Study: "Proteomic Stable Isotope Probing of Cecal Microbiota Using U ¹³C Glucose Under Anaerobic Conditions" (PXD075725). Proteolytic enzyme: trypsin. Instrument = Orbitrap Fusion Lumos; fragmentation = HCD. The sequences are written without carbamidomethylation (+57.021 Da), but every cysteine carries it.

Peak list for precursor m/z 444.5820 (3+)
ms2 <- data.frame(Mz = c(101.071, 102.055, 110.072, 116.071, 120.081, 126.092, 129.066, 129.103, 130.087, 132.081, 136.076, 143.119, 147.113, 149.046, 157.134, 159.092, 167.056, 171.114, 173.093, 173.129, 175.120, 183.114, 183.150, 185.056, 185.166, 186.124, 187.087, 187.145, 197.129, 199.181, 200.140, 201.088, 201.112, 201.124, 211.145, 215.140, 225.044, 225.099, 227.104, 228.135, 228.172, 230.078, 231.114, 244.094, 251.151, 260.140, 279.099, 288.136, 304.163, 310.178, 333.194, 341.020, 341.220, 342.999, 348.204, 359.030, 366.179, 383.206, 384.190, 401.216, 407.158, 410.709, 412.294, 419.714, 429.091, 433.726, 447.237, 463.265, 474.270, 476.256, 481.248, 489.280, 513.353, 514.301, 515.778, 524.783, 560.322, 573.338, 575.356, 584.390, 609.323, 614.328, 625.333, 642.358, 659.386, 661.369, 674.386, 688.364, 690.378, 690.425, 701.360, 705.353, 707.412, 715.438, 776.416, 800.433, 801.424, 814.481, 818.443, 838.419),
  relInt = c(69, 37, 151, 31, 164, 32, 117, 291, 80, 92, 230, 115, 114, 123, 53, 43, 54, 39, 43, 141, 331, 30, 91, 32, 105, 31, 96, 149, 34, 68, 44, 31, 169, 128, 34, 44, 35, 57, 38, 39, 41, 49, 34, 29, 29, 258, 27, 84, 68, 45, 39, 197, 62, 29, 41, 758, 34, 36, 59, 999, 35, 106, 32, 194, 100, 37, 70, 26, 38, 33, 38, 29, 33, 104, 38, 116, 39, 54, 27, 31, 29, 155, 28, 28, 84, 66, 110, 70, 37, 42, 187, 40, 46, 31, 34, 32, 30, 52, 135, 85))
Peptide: VKAIYDQIPER 0.99
Modifications: none
Theoretical neutral mass: 1330.7245 Da
Matched intensity: 28%
Backbone bonds with an ion: 8 of 10
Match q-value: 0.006
Order not shown by the fragments: V1-K2, A3-I4
Fragment annotation: y1 at 175.120, y2 at 304.163, y3 at 401.216, y3++ at 201.112, y4 at 514.301, y5 at 642.358, b2 at 228.172, b4 at 412.294, b5 at 575.356, b7 at 818.443, y3-H2O at 383.206, y3-NH3 at 384.190, y5-NH3 at 625.333, b2-NH3 at 211.145, b7-H2O at 800.433, b7-NH3 at 801.424, int(YDQ) at 407.158, imm Q at 101.071, imm E at 102.055, imm Y at 136.076